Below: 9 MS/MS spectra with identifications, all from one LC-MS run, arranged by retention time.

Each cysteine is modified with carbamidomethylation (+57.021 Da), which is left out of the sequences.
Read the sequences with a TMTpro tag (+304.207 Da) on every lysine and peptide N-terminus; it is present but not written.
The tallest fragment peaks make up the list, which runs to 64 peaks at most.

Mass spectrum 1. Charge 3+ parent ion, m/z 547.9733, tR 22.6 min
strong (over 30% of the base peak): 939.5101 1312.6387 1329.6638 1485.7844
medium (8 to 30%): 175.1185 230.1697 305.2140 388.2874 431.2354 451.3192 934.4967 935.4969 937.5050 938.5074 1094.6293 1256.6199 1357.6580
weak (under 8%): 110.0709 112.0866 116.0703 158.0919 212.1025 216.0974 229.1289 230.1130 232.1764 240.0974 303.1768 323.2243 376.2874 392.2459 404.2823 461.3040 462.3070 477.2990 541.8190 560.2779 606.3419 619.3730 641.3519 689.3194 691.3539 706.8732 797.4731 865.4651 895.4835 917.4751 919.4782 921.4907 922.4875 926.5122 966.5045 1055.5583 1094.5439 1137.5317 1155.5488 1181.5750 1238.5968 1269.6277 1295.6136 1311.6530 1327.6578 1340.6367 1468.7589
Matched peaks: 175.1185 is y1, 303.1768 is y2, 431.2354 is y3, 560.2779 is y4, 689.3194 is y5, 392.2459 is b1, 477.2990 is b3++, 541.8190 is b4++, 606.3419 is b5++, 158.0919 is y1-NH3, 112.0866 is Imm-R-NH3, 305.2140 is tag ion
Possible peptides:
#1 SKEEEQQR | 0.90
Chemical formula: C56[13C]14H118N16[15N]4O24 | Matched intensity: 15% | Measured neutral mass: 1640.898 Da

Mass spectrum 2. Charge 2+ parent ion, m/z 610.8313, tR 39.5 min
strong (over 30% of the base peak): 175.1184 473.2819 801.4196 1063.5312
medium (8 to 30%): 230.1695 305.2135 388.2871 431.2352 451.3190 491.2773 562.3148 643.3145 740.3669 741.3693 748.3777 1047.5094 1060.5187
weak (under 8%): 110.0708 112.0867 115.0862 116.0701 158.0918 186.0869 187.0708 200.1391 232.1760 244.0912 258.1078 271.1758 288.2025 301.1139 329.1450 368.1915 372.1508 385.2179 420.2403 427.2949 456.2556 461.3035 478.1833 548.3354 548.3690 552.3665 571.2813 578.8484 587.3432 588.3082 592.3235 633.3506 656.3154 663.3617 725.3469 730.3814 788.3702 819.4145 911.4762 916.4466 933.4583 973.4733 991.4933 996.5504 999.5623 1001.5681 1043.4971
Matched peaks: 175.1184 is y1, 288.2025 is y2, 473.2819 is y4, 588.3082 is y5, 730.3814 is y7, 801.4196 is y8, 420.2403 is b1, 491.2773 is b2, 562.3148 is b3, 633.3506 is b4, 748.3777 is b5, 819.4145 is b6, 933.4583 is b7, 158.0918 is y1-NH3, 271.1758 is y2-NH3, 385.2179 is y3-NH3, 456.2556 is y4-NH3, 571.2813 is y5-NH3, 258.1078 is internal-AAD, 301.1139 is internal-DAN, 329.1450 is internal-AAAD, 372.1508 is internal-ADAN, 112.0867 is Imm-R-NH3, 305.2135 is tag ion
Possible peptides:
#1 DAAADANLR | 0.99
Chemical formula: C44[13C]7H86N14[15N]2O18 | Matched intensity: 44% | Measured neutral mass: 1219.648 Da

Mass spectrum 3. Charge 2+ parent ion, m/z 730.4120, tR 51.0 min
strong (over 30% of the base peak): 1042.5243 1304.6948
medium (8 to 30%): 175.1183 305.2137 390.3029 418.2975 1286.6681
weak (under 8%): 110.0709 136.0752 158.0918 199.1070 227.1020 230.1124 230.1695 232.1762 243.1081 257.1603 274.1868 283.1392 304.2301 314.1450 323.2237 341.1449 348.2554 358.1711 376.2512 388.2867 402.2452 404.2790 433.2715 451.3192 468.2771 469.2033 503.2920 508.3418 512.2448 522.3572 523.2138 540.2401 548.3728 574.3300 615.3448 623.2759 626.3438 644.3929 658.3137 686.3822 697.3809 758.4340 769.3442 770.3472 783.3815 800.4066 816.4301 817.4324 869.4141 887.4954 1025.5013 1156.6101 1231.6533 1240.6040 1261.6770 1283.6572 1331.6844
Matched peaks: 175.1183 is y1, 274.1868 is y2, 402.2452 is y3, 503.2920 is y4, 574.3300 is y5, 816.4301 is y7, 1042.5243 is y9, 418.2975 is b1, 644.3929 is b3, 758.4340 is b4, 158.0918 is y1-NH3, 257.1603 is y2-NH3, 1025.5013 is y9-NH3, 390.3029 is a1, 314.1450 is internal-NQA, 341.1449 is internal-PEN, 469.2033 is internal-PENQ, 540.2401 is internal-PENQA, 305.2137 is tag ion
Possible peptides:
#1 LPENQATQVR | 0.99
Chemical formula: C56[13C]7H107N17[15N]2O20 | Matched intensity: 41% | Measured neutral mass: 1458.809 Da

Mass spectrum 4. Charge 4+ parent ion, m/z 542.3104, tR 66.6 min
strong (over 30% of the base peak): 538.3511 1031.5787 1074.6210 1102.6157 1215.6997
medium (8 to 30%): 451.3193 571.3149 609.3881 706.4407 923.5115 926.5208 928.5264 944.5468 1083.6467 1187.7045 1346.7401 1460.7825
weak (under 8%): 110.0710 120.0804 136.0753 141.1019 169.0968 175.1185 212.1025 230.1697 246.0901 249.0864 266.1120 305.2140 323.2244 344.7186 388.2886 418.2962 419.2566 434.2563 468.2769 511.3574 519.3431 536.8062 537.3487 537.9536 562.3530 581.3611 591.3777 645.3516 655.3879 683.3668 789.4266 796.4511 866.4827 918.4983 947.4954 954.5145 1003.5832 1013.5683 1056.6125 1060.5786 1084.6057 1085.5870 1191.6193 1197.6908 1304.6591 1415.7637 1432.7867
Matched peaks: 451.3193 is y1, 538.3511 is y2, 609.3881 is y3, 706.4407 is y4, 944.5468 is b6, 1031.5787 is b7, 1102.6157 is b8, 1215.6997 is b9, 1346.7401 is b10, 1460.7825 is b11, 591.3777 is y3-H2O, 344.7186 is y4-H2O++, 1013.5683 is b7-H2O, 1084.6057 is b8-H2O, 1085.5870 is b8-NH3, 1197.6908 is b9-H2O, 1003.5832 is a7, 1074.6210 is a8, 1187.7045 is a9, 1432.7867 is a11, 141.1019 is internal-PA-CO, 169.0968 is internal-PA, 212.1025 is internal-NP, 246.0901 is internal-MN, 305.2140 is tag ion
Possible peptides:
#1 RPISADSAIMNPASK | 0.99
Chemical formula: C81[13C]14H162N22[15N]4O28S | Matched intensity: 74% | Measured neutral mass: 2165.212 Da

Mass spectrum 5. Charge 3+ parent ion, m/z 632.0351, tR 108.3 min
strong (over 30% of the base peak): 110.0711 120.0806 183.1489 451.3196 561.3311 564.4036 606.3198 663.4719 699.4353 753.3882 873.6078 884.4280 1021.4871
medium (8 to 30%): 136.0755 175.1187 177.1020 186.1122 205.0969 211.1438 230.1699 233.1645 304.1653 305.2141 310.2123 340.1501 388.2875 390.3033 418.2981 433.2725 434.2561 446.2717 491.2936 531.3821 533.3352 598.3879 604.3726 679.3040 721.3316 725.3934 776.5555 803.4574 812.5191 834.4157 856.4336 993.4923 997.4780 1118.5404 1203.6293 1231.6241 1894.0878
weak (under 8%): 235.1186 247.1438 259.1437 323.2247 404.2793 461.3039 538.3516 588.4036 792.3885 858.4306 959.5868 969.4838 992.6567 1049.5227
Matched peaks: 451.3196 is y1, 564.4036 is y2, 663.4719 is y3, 776.5555 is y4, 873.6078 is y5, 491.2936 is b1, 606.3198 is b2, 753.3882 is b3, 884.4280 is b4, 1021.4871 is b5, 1118.5404 is b6, 1231.6241 is b7, 725.3934 is a3, 856.4336 is a4, 993.4923 is a5, 1203.6293 is a7, 1894.0878 is precursor, 183.1489 is internal-PI-CO, 211.1438 is internal-PI, 235.1186 is internal-HP, 310.2123 is internal-PIV, 110.0711 is Imm-H, 120.0806 is Imm-F, 305.2141 is tag ion
Possible peptides:
#1 WDFMHPIVLK | 0.99
Chemical formula: C79[13C]14H142N16[15N]4O19S | Matched intensity: 61% | Measured neutral mass: 1893.083 Da

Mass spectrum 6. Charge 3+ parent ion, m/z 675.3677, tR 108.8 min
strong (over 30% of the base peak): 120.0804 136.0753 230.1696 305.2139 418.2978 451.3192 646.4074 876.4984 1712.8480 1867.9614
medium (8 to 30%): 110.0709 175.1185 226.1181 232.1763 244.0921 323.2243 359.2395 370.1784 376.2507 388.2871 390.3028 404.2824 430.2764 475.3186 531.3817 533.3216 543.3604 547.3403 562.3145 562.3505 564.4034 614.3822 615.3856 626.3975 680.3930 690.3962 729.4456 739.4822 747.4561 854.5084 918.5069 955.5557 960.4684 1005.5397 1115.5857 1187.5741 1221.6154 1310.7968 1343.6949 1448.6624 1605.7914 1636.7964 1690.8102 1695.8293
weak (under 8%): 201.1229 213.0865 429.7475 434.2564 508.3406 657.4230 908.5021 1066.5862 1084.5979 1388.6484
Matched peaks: 175.1185 is y1, 359.2395 is y3, 430.2764 is y4, 543.3604 is y5, 690.3962 is y6, 918.5069 is y8, 418.2978 is b1, 531.3817 is b2, 646.4074 is b3, 747.4561 is b4, 876.4984 is b5, 1005.5397 is b6, 1221.6154 is b8, 626.3975 is y6-CH4SO, 739.4822 is y7-CH4SO, 854.5084 is y8-CH4SO, 955.5557 is y9-CH4SO, 1084.5979 is y10-CH4SO, 729.4456 is b4-H2O, 390.3028 is a1, 305.2139 is tag ion
Possible peptides:
#1 LLDTEETDLM(ox)LAALR | 0.99
Chemical formula: C81[13C]7H151N19[15N]2O30S | Matched intensity: 40% | Measured neutral mass: 2023.081 Da

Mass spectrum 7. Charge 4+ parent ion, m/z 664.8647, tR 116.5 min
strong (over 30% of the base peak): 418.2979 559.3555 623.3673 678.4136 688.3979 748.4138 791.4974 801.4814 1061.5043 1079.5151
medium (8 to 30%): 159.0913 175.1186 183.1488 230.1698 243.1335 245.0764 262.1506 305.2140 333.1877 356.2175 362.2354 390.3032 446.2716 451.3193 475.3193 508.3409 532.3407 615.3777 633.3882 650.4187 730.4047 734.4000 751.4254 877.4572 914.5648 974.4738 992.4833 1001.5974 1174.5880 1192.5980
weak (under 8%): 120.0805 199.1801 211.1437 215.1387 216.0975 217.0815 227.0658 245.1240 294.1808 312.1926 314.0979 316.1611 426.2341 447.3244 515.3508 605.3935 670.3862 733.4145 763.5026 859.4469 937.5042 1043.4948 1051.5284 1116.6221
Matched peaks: 451.3193 is y1, 508.3409 is y2, 623.3673 is y3, 751.4254 is y4, 937.5042 is y5, 418.2979 is b1, 515.3508 is b2, 678.4136 is b3, 791.4974 is b4, 733.4145 is y4-H2O, 734.4000 is y4-NH3, 390.3032 is a1, 650.4187 is a3, 763.5026 is a4, 294.1808 is internal-PIT-H2O, 312.1926 is internal-PIT, 426.2341 is internal-PITN, 120.0805 is Imm-F, 159.0913 is Imm-W, 305.2140 is tag ion
Possible peptides:
#1 IPYLPITNFNQNWQDGK | 0.99
Chemical formula: C111[13C]14H188N26[15N]4O33 | Matched intensity: 37% | Measured neutral mass: 2655.430 Da

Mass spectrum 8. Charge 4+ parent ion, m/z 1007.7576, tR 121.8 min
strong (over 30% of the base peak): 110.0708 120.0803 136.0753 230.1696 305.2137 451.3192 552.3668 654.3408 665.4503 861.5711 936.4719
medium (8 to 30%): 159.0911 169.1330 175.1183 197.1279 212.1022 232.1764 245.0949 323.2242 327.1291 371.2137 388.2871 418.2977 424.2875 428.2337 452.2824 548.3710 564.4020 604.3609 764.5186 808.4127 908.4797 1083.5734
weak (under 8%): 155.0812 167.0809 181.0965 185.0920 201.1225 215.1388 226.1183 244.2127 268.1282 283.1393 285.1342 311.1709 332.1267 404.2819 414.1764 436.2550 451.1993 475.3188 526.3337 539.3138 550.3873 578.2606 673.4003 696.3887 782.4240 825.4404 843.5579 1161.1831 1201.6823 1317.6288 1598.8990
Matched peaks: 451.3192 is y1, 552.3668 is y2, 665.4503 is y3, 764.5186 is y4, 861.5711 is y5, 452.2824 is b1, 539.3138 is b2, 654.3408 is b3, 808.4127 is b5, 936.4719 is b6, 843.5579 is y5-H2O, 424.2875 is a1, 908.4797 is a6, 155.0812 is internal-PG, 169.1330 is internal-PV-CO, 197.1279 is internal-PV, 212.1022 is internal-PN, 215.1388 is internal-LT, 226.1183 is internal-QP, 245.0949 is internal-PM(ox), 283.1393 is internal-PGQ, 285.1342 is internal-FH, 311.1709 is internal-NPV, 327.1291 is internal-PND, 332.1267 is internal-PM(ox)S, 414.1764 is internal-EFH, 578.2606 is internal-PM(ox)SFV, 110.0708 is Imm-H, 120.0803 is Imm-F, 136.0753 is Imm-Y, 305.2137 is tag ion
Possible peptides:
#1 FSDPGQPM(ox)SFVLEFHFEPNDYFTNPVLTK | 0.90
Chemical formula: C176[13C]14H273N37[15N]4O53S | Matched intensity: 69% | Measured neutral mass: 4027.001 Da

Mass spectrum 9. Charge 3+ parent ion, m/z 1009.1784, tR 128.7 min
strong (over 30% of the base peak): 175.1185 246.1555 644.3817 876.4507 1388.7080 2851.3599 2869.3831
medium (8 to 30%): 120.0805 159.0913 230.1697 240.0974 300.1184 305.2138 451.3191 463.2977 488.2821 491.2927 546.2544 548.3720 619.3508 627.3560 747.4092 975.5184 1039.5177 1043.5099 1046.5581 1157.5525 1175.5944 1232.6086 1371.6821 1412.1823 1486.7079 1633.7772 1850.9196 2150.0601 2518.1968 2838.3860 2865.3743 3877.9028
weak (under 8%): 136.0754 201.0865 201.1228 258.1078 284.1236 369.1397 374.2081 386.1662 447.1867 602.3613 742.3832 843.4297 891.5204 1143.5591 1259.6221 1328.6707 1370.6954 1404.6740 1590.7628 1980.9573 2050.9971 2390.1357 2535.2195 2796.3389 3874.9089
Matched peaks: 175.1185 is y1, 246.1555 is y2, 488.2821 is y4, 644.3817 is y5, 1388.7080 is y12, 1850.9196 is y16, 2050.9971 is y18, 2150.0601 is y19, 2535.2195 is y22, 491.2927 is b1, 619.3508 is b2, 747.4092 is b3, 876.4507 is b4, 975.5184 is b5, 1046.5581 is b6, 1175.5944 is b7, 627.3560 is y5-NH3, 742.3832 is y6-NH3, 843.4297 is y7-NH3, 1043.5099 is y9-NH3, 1157.5525 is y10-NH3, 1370.6954 is y12-H2O, 1371.6821 is y12-NH3, 1486.7079 is y13-NH3, 1633.7772 is y14-NH3, 2390.1357 is y21-NH3, 2518.1968 is y22-NH3, 1259.6221 is b8-NH3, 463.2977 is a1, 201.0865 is internal-AE, 201.1228 is internal-TV, 240.0974 is internal-QE-H2O, 258.1078 is internal-QE, 386.1662 is internal-QQE, 120.0805 is Imm-F, 159.0913 is Imm-W, 305.2138 is tag ion
Possible peptides:
#1 WQQEVAETVFDTINAETDRLEAR | 0.99
Chemical formula: C125[13C]7H206N34[15N]2O45 | Matched intensity: 62% | Measured neutral mass: 3024.513 Da

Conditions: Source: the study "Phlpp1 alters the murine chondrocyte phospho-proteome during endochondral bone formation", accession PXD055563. The sample under study is from Mus musculus. Conditions of this sample: material: chondrocytes; extract: total protein (unenriched); fraction: 10. Cleavage enzyme: trypsin. Acquisition was done on Orbitrap Fusion Lumos.